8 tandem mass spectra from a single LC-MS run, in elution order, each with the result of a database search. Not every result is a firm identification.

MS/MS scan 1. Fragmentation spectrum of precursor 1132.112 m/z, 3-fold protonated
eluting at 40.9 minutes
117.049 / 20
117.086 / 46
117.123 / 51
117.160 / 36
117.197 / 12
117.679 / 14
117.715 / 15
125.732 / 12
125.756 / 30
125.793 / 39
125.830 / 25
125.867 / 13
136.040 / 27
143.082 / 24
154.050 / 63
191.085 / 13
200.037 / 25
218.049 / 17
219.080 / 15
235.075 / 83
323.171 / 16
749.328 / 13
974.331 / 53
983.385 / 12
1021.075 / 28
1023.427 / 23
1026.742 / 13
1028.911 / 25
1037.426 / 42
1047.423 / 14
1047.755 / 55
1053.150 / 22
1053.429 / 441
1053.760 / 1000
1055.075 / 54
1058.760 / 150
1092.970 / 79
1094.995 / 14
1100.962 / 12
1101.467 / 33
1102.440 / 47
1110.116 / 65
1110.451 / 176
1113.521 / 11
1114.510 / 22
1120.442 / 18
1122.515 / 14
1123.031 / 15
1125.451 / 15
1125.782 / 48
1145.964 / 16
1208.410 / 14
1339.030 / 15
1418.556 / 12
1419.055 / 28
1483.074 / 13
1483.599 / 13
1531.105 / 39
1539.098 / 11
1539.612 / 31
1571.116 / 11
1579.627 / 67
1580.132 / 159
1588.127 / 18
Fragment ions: 1102.440 (y8) | 1092.970 (y17 2+) | 1418.556 (y22 2+) | 1531.105 (y24 2+ +PQ) | 1021.075 (y24 3+) | 1579.627 (y25 2+ +P) | 1053.429 (y25 3+) | 235.075 (b2 +SM(+15.99)) | 1208.410 (b10) | 1145.964 (b19 2+) | 1571.116 (y25-NH3 2+) | 1110.116 (p-CH4SO 3+) | 1125.451 (p-H2O 3+) | 1125.782 (p-NH3 3+) | 1053.760 (y25 3+ iso1) | 1110.451 (p-CH4SO 3+ iso1) | 1419.055 (y22 2+ iso1) | 1580.132 (y25 2+ iso1)
Top hit: SM(+15.99)PPQC(+57.02)SC(+57.02)EDIRLNSC(+57.02)HSDC(+57.02)KSC(+57.02)MC(+57.02)TR at M+2
Certainty: 60%
Next best: other (40%)
Neutral mass: 3393.314 Da (M+2 peak)

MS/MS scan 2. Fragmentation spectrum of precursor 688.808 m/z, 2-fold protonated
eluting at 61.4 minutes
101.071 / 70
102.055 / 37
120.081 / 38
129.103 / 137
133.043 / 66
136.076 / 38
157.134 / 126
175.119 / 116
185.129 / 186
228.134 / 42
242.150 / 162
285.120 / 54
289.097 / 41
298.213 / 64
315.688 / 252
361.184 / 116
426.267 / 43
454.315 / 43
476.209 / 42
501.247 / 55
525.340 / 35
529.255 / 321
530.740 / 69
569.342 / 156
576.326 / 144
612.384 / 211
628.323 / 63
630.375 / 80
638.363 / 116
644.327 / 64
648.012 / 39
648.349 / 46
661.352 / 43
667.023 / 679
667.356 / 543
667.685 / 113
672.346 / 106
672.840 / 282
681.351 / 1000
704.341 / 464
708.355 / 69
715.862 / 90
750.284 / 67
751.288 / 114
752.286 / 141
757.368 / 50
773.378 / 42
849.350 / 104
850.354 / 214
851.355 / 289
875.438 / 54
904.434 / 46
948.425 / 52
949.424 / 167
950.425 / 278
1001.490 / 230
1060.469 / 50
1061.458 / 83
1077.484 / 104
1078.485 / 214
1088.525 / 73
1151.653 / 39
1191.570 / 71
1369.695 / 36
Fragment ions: 175.119 (y1 +R) | 529.255 (y4 +PPC(+57.02)) | 628.323 (y5 +V) | 757.368 (y6 +E) | 904.434 (y7 +F) | 1001.490 (y8 +P) | 501.247 (y8 2+) | 1088.525 (y9 +S) | 289.097 (b3 +GAC(+57.02)) | 101.071 (a2) | 102.055 (imm. E) | 120.081 (imm. F) | 133.043 (imm. C(cam))
Top hit: GAC(+57.02)SPFEVPPC(+57.02)R
Certainty: 90%
Modifications: carbamidomethylation on C3 and carbamidomethylation on C11 | Chemical formula: C58H89N17O18S2 | Theoretical neutral mass: 1375.6013 Da | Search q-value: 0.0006 | Neutral mass: 1375.601 Da

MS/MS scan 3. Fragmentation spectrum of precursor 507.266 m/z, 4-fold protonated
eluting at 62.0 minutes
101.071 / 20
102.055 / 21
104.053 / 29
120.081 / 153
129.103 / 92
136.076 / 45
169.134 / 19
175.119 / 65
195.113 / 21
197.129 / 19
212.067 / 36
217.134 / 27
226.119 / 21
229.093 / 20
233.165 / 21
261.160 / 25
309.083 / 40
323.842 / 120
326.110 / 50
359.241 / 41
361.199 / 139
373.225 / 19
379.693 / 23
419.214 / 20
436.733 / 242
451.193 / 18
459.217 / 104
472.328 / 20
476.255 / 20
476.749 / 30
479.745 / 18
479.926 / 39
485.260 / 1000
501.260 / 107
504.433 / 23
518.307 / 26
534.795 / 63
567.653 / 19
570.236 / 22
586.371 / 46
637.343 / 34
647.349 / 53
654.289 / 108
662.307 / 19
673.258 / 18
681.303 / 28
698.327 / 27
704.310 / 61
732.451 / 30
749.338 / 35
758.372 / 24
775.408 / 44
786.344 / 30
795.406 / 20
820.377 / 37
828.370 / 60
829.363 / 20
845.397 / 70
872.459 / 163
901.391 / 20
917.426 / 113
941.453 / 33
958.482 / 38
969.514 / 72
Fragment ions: 175.119 (y1 +R) | 518.307 (y4 +SQK) | 647.349 (y5 +E) | 775.408 (y6 +Q) | 872.459 (y7 +P) | 436.733 (y7 2+) | 969.514 (y8 +P) | 485.260 (y8 2+) | 323.842 (y8 3+) | 534.795 (y9 2+ +V) | 567.653 (y14 3+) | 229.093 (b2 +NN) | 326.110 (b3 +N(-17.03)) | 570.236 (b5 +PF) | 698.327 (b6 +K) | 845.397 (b7 +F) | 958.482 (b8 +L) | 479.745 (b8 2+) | 379.693 (y6-NH3 2+) | 476.255 (y8-H2O 2+) | 476.749 (y8-NH3 2+) | 212.067 (b2-NH3) | 309.083 (b3-NH3) | 681.303 (b6-NH3) | 828.370 (b7-NH3) | 941.453 (b8-NH3) | 169.134 (int(VP-CO)) | 195.113 (int(PP)) | 197.129 (int(VP)) | 226.119 (int(PQ)) | 233.165 (int(FL-CO)) | 261.160 (int(FL)) | 373.225 (int(PFK)) | 732.451 (int(PFKFLV)) | 101.071 (imm. Q) | 102.055 (imm. E) | 120.081 (imm. F)
Top hit: NNN(-17.03)PFKFLVPPQESQKR
Certainty: 65%
Next best: other (35%)
Neutral mass: 2025.035 Da

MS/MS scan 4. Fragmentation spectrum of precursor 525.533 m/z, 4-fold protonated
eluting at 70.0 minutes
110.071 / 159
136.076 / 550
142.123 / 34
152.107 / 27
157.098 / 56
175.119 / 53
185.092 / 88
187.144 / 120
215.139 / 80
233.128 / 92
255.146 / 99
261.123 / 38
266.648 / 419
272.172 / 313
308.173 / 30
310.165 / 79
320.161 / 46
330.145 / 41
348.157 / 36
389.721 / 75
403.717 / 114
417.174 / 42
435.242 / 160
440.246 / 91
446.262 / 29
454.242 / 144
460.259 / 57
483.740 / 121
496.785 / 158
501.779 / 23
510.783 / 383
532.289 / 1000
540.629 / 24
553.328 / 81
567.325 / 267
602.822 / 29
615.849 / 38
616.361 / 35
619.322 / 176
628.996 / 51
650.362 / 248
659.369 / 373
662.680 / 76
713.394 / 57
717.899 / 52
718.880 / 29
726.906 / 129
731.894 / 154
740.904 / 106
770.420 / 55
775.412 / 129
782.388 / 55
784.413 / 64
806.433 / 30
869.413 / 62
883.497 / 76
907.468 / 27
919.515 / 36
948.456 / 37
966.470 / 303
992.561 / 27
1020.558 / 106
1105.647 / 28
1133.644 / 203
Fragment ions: 175.119 (y1 +R) | 272.172 (y2 +P) | 435.242 (y3 +Y) | 532.289 (y4 +P) | 266.648 (y4 2+) | 619.322 (y5 +S) | 310.165 (y5 2+) | 782.388 (y6 +Y) | 869.413 (y7 +S) | 966.470 (y8 +P) | 483.740 (y8 2+) | 628.996 (y16 3+) | 662.680 (y17 3+ +T) | 215.139 (b2 +LT) | 713.394 (b6) | 770.420 (b7 +G) | 883.497 (b8 +L) | 1020.558 (b9 +H) | 510.783 (b9 2+) | 1133.644 (b10 +L) | 567.325 (b10 2+) | 615.849 (b11 2+ +P) | 659.369 (b12 2+ +S) | 740.904 (b13 2+ +Y) | 784.413 (b14 2+ +S) | 255.146 (y2-NH3) | 948.456 (y8-H2O) | 501.779 (b9-H2O 2+) | 650.362 (b12-H2O 2+) | 731.894 (b13-H2O 2+) | 775.412 (b14-H2O 2+) | 187.144 (a2) | 992.561 (a9) | 1105.647 (a10) | 157.098 (int(PS-CO)) | 185.092 (int(PS)) | 233.128 (int(PY-CO)) | 261.123 (int(PY)) | 308.173 (int(GLH)) | 330.145 (int(PSY-H2O)) | 348.157 (int(PSY)) | 110.071 (imm. H) | 136.076 (imm. Y)
Top hit: LTLNRN(+0.98)GLHLPSYSPYPR
Certainty: 85%
Next best: LTLN(+0.98)RNGLHLPSYSPYPR (10%)
Same sequence; the site is what is uncertain.
Modifications: deamidation on N6 | Chemical formula: C95H147N27O27 | Theoretical neutral mass: 2098.0960 Da | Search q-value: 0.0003 | Neutral mass: 2098.103 Da

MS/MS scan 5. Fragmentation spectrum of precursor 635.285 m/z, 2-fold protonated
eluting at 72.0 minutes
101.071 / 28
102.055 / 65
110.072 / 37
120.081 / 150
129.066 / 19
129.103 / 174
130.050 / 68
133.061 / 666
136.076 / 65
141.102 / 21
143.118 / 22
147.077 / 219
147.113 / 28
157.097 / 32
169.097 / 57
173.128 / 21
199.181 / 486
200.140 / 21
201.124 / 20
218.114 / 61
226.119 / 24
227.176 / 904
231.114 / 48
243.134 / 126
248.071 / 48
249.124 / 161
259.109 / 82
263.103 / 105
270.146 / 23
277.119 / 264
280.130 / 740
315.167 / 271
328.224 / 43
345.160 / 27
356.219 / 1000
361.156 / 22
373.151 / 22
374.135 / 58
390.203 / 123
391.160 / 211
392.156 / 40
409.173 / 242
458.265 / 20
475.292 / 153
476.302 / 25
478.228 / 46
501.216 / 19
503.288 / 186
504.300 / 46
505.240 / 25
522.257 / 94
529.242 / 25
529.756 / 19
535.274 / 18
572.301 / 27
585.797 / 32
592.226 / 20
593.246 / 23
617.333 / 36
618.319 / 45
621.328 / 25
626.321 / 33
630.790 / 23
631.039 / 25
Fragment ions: 147.077 (y1 +Q) | 218.114 (y2 +A) | 315.167 (y3 +P) | 478.228 (y4 +Y) | 248.071 (b2 +SC(+57.02)) | 361.156 (b3 +I) | 592.226 (b5 +C(+57.02)A) | 129.066 (y1-H2O) | 130.050 (y1-NH3) | 101.071 (imm. Q) | 136.076 (imm. Y)
Top hit: SC(+57.02)IC(+57.02)ALSYPAQ
Certainty: 85%
Next best: other (15%)
Modifications: carbamidomethylation on C2 and carbamidomethylation on C4 | Chemical formula: C53H84N14O18S2 | Theoretical neutral mass: 1268.5529 Da | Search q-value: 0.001 | Neutral mass: 1268.555 Da

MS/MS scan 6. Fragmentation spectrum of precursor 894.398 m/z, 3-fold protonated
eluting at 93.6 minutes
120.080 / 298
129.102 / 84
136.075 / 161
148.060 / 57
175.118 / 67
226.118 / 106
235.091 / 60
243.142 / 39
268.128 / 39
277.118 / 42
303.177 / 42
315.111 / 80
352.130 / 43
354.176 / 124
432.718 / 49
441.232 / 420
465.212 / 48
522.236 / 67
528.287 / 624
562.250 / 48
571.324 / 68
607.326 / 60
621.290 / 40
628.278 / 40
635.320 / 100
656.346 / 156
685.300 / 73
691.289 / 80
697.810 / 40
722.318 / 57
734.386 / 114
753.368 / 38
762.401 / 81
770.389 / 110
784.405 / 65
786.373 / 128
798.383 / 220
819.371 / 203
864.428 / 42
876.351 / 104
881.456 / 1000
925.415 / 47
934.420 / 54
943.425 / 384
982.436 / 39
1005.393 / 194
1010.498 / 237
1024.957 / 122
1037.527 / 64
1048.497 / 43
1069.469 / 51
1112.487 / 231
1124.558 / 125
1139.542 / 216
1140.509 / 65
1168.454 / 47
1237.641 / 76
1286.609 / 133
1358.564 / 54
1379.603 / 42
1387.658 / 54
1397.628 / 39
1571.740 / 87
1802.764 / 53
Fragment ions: 148.060 (y1 +E) | 235.091 (y2 +S) | 722.318 (y6) | 819.371 (y7 +P) | 982.436 (y8 +Y) | 1069.469 (y9 +S) | 1140.509 (y10 +A) | 562.250 (y10-NH3 2+) | 120.080 (imm. F) | 136.075 (imm. Y)
Top hit: NTGNLLGVC(+57.02)GMNYFASYPTKEESE
Certainty: 90%
Modifications: carbamidomethylation on C9 | Chemical formula: C115H173N29O41S2 | Theoretical neutral mass: 2680.1785 Da | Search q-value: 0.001 | Neutral mass: 2680.172 Da

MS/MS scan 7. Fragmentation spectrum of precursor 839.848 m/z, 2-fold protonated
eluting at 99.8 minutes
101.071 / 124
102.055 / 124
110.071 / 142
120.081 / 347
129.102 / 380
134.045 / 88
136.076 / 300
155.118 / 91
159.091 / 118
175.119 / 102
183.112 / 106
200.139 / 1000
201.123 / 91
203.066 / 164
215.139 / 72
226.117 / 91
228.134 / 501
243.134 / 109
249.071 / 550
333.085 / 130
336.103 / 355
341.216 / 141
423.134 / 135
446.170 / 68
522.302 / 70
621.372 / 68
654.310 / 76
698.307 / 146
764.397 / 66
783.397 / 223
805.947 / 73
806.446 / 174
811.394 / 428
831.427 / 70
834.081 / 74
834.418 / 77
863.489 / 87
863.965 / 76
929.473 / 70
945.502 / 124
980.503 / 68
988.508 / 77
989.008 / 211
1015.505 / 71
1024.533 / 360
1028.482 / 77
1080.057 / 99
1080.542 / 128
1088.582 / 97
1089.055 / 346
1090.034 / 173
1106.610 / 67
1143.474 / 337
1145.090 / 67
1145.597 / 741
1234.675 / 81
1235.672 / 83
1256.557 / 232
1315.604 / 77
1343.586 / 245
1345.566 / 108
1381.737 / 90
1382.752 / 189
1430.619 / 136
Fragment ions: 134.045 (y1 +D) | 249.071 (y2 +D) | 336.103 (y3 +S) | 423.134 (y4 +S) | 698.307 (b6) | 811.394 (b7 +I) | 1143.474 (b10 +GC(+57.02)D) | 1256.557 (b11 +L) | 1343.586 (b12 +S) | 1430.619 (b13 +S) | 783.397 (a7) | 333.085 (int(GC(+57.02)D)) | 446.170 (int(IGC(+57.02)D))
Top hit: C(+39.99)RLGPMIGC(+57.02)DLSSDD
Certainty: 65%
Next best: other (35%)
Neutral mass: 1677.681 Da

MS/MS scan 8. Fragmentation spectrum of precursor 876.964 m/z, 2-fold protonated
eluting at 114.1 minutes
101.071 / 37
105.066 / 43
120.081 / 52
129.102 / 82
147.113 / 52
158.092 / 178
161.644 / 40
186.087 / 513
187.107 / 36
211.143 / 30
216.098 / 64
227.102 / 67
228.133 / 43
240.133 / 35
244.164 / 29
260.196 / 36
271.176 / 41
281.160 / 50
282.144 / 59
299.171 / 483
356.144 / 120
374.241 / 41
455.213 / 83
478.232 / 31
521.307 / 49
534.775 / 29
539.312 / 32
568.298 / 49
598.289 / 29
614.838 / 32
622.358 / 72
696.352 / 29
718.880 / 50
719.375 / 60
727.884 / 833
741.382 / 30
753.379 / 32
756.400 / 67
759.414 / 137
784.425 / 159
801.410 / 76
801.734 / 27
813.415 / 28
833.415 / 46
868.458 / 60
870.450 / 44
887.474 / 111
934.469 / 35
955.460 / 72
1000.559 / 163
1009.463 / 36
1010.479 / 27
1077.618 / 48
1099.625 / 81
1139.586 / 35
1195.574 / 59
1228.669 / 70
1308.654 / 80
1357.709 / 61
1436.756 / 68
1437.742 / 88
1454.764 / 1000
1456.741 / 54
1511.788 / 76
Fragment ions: 147.113 (y1 +K) | 260.196 (y2 +L) | 374.241 (y3 +N) | 521.307 (y4 +F) | 622.358 (y5 +T) | 759.414 (y6 +H) | 887.474 (y7 +Q) | 1000.559 (y8 +I) | 1099.625 (y9 +V) | 1228.669 (y10 +E) | 614.838 (y10 2+) | 1357.709 (y11 +E) | 1454.764 (y12 +P) | 727.884 (y12 2+) | 784.425 (y13 2+ +L) | 186.087 (b2 +NA) | 299.171 (b3 +L) | 753.379 (b7) | 129.102 (y1-H2O) | 870.450 (y7-NH3) | 1436.756 (y12-H2O) | 1437.742 (y12-NH3) | 718.880 (y12-H2O 2+) | 719.375 (y12-NH3 2+) | 281.160 (b3-H2O) | 282.144 (b3-NH3) | 158.092 (a2) | 271.176 (a3) | 868.458 (p-NH3 2+) | 211.143 (int(LP)) | 227.102 (int(PE)) | 228.133 (int(NL)) | 356.144 (int(PEE)) | 455.213 (int(PEEV)) | 568.298 (int(PEEVI)) | 696.352 (int(PEEVIQ)) | 101.071 (imm. Q) | 120.081 (imm. F)
Top hit: NALPEEVIQHTFNLK
Certainty: 99%
Modifications: none | Chemical formula: C79H125N21O24 | Theoretical neutral mass: 1751.9206 Da | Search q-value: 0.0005 | Neutral mass: 1751.913 Da

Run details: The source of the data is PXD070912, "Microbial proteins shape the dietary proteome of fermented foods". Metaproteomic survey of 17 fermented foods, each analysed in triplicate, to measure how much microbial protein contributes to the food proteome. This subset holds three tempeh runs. Sample details: material: tempeh; extract: SDS lysate, S-Trap tryptic peptides. The peptides result from digestion with trypsin. Spectra were acquired by HCD fragmentation; the instrument was Orbitrap Exploris 480.